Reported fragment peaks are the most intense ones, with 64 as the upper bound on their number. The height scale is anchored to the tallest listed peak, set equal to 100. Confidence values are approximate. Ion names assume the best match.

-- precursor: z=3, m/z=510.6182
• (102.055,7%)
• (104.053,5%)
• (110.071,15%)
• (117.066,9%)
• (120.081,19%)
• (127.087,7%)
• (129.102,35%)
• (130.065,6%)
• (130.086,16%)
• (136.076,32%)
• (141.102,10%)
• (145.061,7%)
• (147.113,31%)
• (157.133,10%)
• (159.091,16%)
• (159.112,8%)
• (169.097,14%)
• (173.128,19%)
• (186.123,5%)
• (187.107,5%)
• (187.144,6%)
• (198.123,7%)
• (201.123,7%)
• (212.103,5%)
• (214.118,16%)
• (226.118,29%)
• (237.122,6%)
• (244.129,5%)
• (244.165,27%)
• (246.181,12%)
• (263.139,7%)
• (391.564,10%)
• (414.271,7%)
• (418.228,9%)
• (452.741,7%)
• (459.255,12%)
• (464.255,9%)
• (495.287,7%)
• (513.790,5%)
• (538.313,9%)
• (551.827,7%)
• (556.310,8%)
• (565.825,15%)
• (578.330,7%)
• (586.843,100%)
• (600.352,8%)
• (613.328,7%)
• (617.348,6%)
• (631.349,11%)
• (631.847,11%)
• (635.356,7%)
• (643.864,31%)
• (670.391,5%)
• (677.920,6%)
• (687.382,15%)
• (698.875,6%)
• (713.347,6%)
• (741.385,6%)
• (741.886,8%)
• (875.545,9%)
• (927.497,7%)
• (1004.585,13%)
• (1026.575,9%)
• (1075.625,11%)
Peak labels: 102.06 [imm. E]; 117.07 [a2]; 120.08 [imm. F]; 129.10 [y1-H2O]; 130.09 [y1-NH3]; 145.06 [b2]; 147.11 [y1]; 226.12 [b3-H2O]; 244.13 [b3]; 246.18 [y2]; 538.31 [y9(2+)]; 578.33 [y10-NH3(2+)]; 586.84 [y10(2+)]; 635.36 [y11-NH3(2+)]; 643.86 [y11(2+)]; 875.55 [y7]; 1004.59 [y8]; 1075.63 [y9]
Assignment: GSVNPAENFRVLVK
ID confidence: 0.99
Modified residues: none; Elemental formula: C68H112N20O20; Monoisotopic mass: 1528.8362 Da; Precursor mass error: -2.2 ppm; Intensity explained: 45%; Bond coverage: 8 of 13; Protein match: X-ray repair cross-complementing protein 5 (XRCC5, P13010); Organism: Homo sapiens; Neutral mass: 1528.833 Da; Peptide ends: one end was not made by the enzyme; Residues whose order the peaks leave open: G1-S2, N8-L12

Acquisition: The origin of the sample is Homo sapiens. The sample: material: brain; extract: sarkosyl-insoluble fraction; method: label-free LC-MS/MS, Q Exactive Plus. Enzyme used for proteolysis: trypsin. The experiment used HCD for fragmentation.